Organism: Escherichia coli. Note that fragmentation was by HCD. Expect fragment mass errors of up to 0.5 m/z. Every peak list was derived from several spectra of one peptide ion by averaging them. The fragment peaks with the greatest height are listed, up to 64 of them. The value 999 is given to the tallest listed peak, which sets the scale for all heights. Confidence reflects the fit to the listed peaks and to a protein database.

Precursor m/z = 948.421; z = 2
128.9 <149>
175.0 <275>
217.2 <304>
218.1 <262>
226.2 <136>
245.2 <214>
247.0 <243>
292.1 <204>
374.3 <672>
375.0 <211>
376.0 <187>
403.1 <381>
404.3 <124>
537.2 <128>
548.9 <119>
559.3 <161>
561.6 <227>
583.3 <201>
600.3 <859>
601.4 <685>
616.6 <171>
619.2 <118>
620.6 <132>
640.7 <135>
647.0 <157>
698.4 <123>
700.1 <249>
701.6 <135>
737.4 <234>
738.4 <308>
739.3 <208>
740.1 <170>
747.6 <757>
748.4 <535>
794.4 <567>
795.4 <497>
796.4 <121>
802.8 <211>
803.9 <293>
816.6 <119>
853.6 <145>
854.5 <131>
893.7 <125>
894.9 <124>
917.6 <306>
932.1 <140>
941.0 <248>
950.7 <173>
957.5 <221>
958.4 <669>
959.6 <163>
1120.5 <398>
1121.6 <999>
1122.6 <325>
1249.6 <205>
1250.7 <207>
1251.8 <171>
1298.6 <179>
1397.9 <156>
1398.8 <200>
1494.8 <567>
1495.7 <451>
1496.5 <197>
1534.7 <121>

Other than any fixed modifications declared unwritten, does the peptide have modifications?
Yes, it carries cyclisation to pyroglutamate on Q1.

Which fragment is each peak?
{"175.0": "y1", "600.3": "y5", "737.4": "y6", "794.4": "y7", "957.5": "y8", "1120.5": "y9", "1249.6": "y10", "747.6": "y12^2", "403.1": "b3", "583.3": "y5-NH3", "247.0": "a2", "619.2": "a5", "375.0": "a3 or y3", "404.3": "b3+i"}

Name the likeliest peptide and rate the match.
Q[Gln->pyro-Glu]YQPFEYYGHPQAER
Conf.: 99%
Also possible: n/a